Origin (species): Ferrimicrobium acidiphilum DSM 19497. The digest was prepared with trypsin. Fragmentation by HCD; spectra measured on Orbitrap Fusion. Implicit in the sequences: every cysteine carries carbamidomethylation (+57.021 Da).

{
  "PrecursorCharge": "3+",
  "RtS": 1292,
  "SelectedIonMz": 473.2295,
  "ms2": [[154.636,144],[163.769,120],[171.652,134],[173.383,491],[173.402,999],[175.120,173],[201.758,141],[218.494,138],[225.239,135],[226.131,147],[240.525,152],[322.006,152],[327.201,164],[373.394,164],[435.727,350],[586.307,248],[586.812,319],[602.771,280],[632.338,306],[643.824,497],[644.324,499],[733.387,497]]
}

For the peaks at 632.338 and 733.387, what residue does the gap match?
Gap: 101.049 | Match: threonine (T) | Residue mass: 101.048

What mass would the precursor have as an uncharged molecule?
1416.667 Da = 3 × (m/z − 1.00728).

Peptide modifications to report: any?
No, none.

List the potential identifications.
MDTSLHTGTAVER (99%)

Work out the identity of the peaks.
644.32 is y12++ iso1 | 643.82 is y12++ | 733.39 is y7+ | 435.73 is y8++ | 586.81 is y11++ iso1 | 632.34 is y6+ | 586.31 is y11++ | 175.12 is y1+

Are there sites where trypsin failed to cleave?
There are none.